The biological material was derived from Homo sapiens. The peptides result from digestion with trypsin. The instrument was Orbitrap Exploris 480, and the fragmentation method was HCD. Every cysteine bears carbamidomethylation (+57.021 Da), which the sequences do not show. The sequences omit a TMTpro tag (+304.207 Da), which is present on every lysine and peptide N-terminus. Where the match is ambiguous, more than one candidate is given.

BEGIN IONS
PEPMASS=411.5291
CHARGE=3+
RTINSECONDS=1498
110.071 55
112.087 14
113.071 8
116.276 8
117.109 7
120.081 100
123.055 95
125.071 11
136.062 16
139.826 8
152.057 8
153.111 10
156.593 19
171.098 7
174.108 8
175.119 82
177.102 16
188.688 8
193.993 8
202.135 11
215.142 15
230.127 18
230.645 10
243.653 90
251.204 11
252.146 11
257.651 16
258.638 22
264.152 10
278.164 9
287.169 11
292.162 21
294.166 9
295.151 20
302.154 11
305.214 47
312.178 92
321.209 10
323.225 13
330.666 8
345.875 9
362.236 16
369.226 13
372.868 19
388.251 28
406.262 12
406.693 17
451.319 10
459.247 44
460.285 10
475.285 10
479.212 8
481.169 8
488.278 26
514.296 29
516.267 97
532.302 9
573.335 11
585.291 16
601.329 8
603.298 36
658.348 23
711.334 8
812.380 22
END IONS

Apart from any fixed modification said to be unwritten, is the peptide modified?
Yes. To report: phosphorylation on S2.

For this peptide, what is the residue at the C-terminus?
Arginine, symbol R.

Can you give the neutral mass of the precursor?
That works out to 1231.565 Da: (m/z − 1.00728) × 3.

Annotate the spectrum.
175.12 y(1); 312.18 y(2); 156.59 y(2)++; 459.25 y(3); 230.13 y(3)++; 516.27 y(4); 258.64 y(4)++; 603.30 y(5); 302.15 y(5)++; 330.67 y(6)++; 406.26 b(1); 294.17 y(2)-H2O; 295.15 y(2)-NH3; 585.29 y(5)-H2O; 475.29 b(2)-H3PO4; 532.30 b(3)-H3PO4; 110.07 imm(H); 112.09 imm(R-NH3); 120.08 imm(F); 305.21 tag ion

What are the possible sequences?
TS(+79.97)GSGFHR
Confidence in the match: 0.90
Also possible: T(+79.97)SGSGFHR, 0.05
Localization is not certain.

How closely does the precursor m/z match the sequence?
-1.4 ppm, based on a calculated m/z of 411.5297.

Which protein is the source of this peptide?
Pre-mRNA-splicing regulator WTAP (WTAP, Q15007), residues 287 to 294.

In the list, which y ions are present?
y1, y2, y3, y4, y5 and y6.

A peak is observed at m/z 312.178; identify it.
m/z 312.178 is due to y(2), that is, the last 2 residues (HR), charge 1+.